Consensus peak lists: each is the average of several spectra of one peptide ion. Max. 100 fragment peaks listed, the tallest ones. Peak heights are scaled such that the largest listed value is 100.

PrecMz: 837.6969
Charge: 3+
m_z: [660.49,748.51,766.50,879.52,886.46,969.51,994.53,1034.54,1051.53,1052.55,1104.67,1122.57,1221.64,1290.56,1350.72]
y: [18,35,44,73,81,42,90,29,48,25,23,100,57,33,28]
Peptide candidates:
1) EYRDTTLN(+0.98)GAVEQM(+15.99)YNEM(+15.99)ASR (0.90)
Mods: deamidation on N8, oxidation on M14 and oxidation on M18
Elemental formula: C102H159N29O41S2
Calculated mass: 2510.0690 Da
Share of listed intensity explained: 87%
Backbone bonds with an ion: 8 of 20
Order not fixed by the main ion series: E1-T6, Q13-M14, Y15-R21
Explained peaks: 766.50 = b_6; 879.52 = b_7; 886.46 = y_7; 994.53 = b_8; 1034.54 = b_9-NH3; 1051.53 = b_9; 1052.55 = b_9 isotope; 1104.67 = b_10-H2O; 1122.57 = b_10; 1221.64 = b_11; 1290.56 = y_10; 1350.72 = b_12

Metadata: In terms of species, the sample is from Zea mays. Note that fragmentation was by HCD. The fragment scans are low resolution (about ±0.5 m/z).